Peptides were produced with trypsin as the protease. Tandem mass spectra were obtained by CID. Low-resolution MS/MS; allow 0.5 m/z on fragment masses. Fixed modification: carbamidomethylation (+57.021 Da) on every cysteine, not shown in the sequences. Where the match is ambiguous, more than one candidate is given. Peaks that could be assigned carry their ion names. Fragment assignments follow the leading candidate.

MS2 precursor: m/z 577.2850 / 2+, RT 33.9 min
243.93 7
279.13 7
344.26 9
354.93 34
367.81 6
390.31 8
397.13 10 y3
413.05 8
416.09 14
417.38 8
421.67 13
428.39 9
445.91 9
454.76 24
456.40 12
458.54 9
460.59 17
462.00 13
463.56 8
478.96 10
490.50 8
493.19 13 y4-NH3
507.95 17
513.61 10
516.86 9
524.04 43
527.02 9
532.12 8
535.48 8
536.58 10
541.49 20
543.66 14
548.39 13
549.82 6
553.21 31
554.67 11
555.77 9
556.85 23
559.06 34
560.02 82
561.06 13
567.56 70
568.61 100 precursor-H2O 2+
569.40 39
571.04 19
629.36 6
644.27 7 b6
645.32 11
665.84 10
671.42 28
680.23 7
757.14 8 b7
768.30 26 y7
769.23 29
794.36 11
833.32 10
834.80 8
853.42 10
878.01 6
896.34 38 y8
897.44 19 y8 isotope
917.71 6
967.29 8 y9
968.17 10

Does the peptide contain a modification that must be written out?
Nope.

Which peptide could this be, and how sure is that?
WAQNSGISYK (very high)

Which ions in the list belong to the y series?
y3, y7, y8 and y9.

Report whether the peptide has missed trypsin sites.
It has none.

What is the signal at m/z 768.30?
Ion y7 is the peak at m/z 768.30: the last 7 residues (NSGISYK), charge 1+.

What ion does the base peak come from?
It is precursor-H2O 2+ at m/z 568.61: the whole peptide after loss of water.